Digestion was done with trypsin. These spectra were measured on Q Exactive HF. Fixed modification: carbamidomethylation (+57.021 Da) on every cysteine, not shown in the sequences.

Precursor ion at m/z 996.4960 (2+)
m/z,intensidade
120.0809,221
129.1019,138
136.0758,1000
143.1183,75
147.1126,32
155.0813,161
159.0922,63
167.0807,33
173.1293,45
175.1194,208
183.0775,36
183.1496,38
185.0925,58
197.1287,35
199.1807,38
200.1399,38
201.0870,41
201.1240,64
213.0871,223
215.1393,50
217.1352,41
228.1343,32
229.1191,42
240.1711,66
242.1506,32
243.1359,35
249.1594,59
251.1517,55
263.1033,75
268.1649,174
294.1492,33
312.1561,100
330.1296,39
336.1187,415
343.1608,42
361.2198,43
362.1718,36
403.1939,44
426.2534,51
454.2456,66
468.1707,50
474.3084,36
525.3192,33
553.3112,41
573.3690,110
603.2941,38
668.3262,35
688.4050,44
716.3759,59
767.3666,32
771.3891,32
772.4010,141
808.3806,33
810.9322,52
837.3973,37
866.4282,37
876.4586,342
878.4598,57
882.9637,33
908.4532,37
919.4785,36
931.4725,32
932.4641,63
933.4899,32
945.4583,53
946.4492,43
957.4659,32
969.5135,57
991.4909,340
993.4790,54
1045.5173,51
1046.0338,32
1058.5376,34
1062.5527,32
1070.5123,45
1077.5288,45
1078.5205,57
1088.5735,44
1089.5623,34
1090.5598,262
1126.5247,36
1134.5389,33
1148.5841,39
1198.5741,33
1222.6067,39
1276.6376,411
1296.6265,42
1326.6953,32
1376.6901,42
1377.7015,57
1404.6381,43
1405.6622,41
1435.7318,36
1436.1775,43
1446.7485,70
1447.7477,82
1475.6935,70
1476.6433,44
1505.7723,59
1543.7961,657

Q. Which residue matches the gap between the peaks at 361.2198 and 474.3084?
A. They sit 113.0886 apart, and that matches leucine or isoleucine (L/I) (residue mass 113.0841).

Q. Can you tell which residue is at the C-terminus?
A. Arginine (R).

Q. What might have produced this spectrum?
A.
  GDYIPGIWVDGMDVLSVR, probability 99%

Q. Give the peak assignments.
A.
- Y immonium, 136.0758
- y14, 1543.7961
- b3, 336.1187
- y11, 1276.6376
- y8, 876.4586
- y9, 991.4909
- y10, 1090.5598
- y1, 175.1194
- internal IPG, 268.1649
- internal PG, 155.0813
- y14++, 772.4010
- y5, 573.3690
- y13 isotope, 1447.7477
- y13, 1446.7485
- internal PGIW, 454.2456
- internal LS, 201.1240
- W immonium, 159.0922
- internal LS-CO, 173.1293
- y6, 688.4050
- y3, 361.2198
- internal PGIWV, 553.3112
- y4, 474.3084

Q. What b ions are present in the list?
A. b3.

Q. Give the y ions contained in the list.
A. y1, y3, y4, y5, y6, y8, y9, y10, y11, y13 and y14.

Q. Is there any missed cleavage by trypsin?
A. None were missed.

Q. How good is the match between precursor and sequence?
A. By calculation the m/z is 996.4984, which means an error of -2.4 ppm.